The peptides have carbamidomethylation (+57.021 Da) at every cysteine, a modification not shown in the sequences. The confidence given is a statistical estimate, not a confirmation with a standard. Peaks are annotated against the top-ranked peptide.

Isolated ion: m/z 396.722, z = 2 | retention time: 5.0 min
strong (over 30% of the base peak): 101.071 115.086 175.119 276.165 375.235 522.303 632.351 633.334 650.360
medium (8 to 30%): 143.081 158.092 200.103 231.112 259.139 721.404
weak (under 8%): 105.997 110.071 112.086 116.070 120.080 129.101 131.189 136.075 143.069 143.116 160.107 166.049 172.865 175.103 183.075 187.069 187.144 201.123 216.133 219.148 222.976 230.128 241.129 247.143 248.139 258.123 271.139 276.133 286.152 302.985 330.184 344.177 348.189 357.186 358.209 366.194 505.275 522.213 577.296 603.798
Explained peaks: {"175.119": "y1 +R", "276.165": "y2 +T", "375.235": "y3 +V", "522.303": "y4 +F", "650.360": "y5 +Q", "721.404": "y6 +A", "143.081": "b2 +AA", "271.139": "b3 +Q", "158.092": "y1-NH3", "259.139": "y2-NH3", "358.209": "y3-NH3", "505.275": "y4-NH3", "632.351": "y5-H2O", "633.334": "y5-NH3", "115.086": "a2", "200.103": "internal AQ", "201.123": "internal VT", "219.148": "internal FV-CO", "247.143": "internal FV", "248.139": "internal QF-CO", "276.133": "internal QF", "330.184": "internal FVT-H2O", "348.189": "internal FVT", "101.071": "Q immonium", "112.086": "R-NH3 immonium", "120.080": "F immonium"}
Proposed sequence: AAQFVTR
P(correct): 99%
Elemental formula: C35H57N11O10 | Share of listed intensity explained: 84% | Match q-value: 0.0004 | Observed mass: 791.429 Da | Order not shown by the fragments: none

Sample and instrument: Enzyme used for proteolysis: trypsin. Measured on Orbitrap Fusion Lumos.